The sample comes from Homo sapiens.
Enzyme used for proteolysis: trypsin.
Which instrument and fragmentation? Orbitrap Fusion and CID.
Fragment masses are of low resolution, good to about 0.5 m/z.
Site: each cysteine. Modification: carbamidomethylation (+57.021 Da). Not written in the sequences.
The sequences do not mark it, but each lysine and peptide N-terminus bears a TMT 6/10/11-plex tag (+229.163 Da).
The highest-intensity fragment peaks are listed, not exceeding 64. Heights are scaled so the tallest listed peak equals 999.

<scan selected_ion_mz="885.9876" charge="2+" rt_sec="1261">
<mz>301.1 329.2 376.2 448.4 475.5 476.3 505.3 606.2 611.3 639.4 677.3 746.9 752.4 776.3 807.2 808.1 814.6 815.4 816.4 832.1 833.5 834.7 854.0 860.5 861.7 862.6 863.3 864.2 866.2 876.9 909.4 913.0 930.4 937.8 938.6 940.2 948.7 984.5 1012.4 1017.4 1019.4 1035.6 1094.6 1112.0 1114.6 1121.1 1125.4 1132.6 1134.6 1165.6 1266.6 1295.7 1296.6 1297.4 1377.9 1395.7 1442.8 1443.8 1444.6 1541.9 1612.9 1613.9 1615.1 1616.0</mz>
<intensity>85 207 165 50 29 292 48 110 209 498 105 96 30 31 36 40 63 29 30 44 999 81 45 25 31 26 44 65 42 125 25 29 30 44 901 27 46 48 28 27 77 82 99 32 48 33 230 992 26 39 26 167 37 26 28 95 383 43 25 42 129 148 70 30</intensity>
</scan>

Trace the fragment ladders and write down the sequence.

Taking the precursor at m/z 885.9876 with its charge of 2+, we get a neutral mass of 1769.961 Da.

y series from the C-terminal end, starting value H2O + H+ (19.018):
y1 376.2: +357.2 = K(+229.16)
y2 505.3: +129.1 = E
y3 606.2: +100.9 = T
y4 677.3: +71.1 = A
y 833.5: +156.2 = a gap, perhaps R, or G + V
y 1035.6: +202.1 = a gap, perhaps A + M, or D + S, or T + T
y 1132.6: +97.0 = P
y 1295.7: +163.1 = Y
y 1442.8: +147.1 = F
The whole peptide (MH+) lies 328.2 above the last y ion, matching V with the terminal +229.16

b series from the N-terminal end, starting value H+ (1.007):
b1 329.2: +328.2 = V with the terminal +229.16
b2 476.3: +147.1 = F
b3 639.4: +163.1 = Y
b 938.6: +299.2 = a gap, perhaps L/I + W
b 1094.6: +156.0 = a gap, perhaps R, or G + V
b 1165.6: +71.0 = A
b 1266.6: +101.0 = T
b 1395.7: +129.1 = E
Beyond the last b ion, up to the whole peptide (MH+, less water): 357.3 = K(+229.16)

These steps get as far as VFYP(202.1 Da)(156.0 Da)ATEK, leaving the gaps open.

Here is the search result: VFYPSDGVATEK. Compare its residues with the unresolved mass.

202.1: SD, 202.059 by calculation
156.0: GV, 156.090 by calculation
Peptide mass: 1769.961 Da (calculated).

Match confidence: 99%
Fragment matches:
376.2 → y1+
505.3 → y2+
606.2 → y3+
677.3 → y4+
833.5 → y6+
1035.6 → y8+
1132.6 → y9+
1295.7 → y10+
1442.8 → y11+
329.2 → b1+
476.3 → b2+
639.4 → b3+
938.6 → b6+
1094.6 → b8+
1165.6 → b9+
1266.6 → b10+
1395.7 → b11+
816.4 → y6-NH3+
930.4 → y7-H2O+
1017.4 → y8-H2O+
1114.6 → y9-H2O+
1377.9 → b11-H2O+
301.1 → a1+
448.4 → a2+
611.3 → a3+
876.9 → prec-H2O++
1296.6 → y10+ 13C
1443.8 → y11+ 13C